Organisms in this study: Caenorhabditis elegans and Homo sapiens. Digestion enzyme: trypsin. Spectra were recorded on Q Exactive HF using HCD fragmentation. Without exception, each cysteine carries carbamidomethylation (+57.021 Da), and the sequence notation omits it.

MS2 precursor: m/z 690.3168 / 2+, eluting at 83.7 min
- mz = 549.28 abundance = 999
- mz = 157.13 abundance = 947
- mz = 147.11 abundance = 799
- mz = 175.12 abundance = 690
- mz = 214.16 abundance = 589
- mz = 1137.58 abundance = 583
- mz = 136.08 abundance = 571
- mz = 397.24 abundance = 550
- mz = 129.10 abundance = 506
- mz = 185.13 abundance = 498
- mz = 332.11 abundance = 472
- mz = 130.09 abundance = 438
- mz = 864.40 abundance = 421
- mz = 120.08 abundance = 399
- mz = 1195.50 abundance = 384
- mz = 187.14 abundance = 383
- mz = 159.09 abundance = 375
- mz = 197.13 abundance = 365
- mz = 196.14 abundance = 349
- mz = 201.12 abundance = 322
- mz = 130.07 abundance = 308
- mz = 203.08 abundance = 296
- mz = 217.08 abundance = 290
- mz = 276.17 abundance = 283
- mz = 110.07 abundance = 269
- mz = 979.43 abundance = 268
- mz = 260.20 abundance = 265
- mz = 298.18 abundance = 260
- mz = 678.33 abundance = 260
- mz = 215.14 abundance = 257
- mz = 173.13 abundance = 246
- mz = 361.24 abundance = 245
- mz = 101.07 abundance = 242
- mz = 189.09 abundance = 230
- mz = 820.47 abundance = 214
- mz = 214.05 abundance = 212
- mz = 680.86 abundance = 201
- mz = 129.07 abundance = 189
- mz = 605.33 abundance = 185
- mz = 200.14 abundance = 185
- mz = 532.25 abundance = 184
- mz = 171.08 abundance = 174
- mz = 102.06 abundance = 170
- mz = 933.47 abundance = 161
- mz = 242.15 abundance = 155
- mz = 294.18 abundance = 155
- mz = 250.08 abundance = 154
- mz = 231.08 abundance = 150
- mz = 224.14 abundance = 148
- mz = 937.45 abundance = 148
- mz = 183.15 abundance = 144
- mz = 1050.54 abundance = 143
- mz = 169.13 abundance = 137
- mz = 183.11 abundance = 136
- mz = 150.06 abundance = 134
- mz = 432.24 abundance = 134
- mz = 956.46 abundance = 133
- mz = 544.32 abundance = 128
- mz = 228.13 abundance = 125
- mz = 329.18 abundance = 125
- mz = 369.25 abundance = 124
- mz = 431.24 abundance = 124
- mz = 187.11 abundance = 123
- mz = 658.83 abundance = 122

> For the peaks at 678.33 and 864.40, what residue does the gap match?
A residue mass of 186.08, that of tryptophan (W), matches the observed gap of 186.07.

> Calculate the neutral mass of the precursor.
Taking the proton mass 1.00728 off the m/z and then multiplying by 2 gives 1378.619 Da.

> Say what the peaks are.
175.12: y1 +R | 549.28: y4 +PYN | 678.33: y5 +E | 864.40: y6 +W | 979.43: y7 +D | 1195.50: y9 +SE | 185.13: b2 +AL | 532.25: y4-NH3 | 157.13: a2 | 332.11: internal SED | 102.06: immonium E | 136.08: immonium Y | 159.09: immonium W

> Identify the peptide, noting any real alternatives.
ALSEDWEPYNR
Estimated confidence: firm
Could also be: -

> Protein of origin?
DnaJ homolog subfamily C member 10 (dnj-27, Q9XWE1, Caenorhabditis elegans), residues 232 to 242.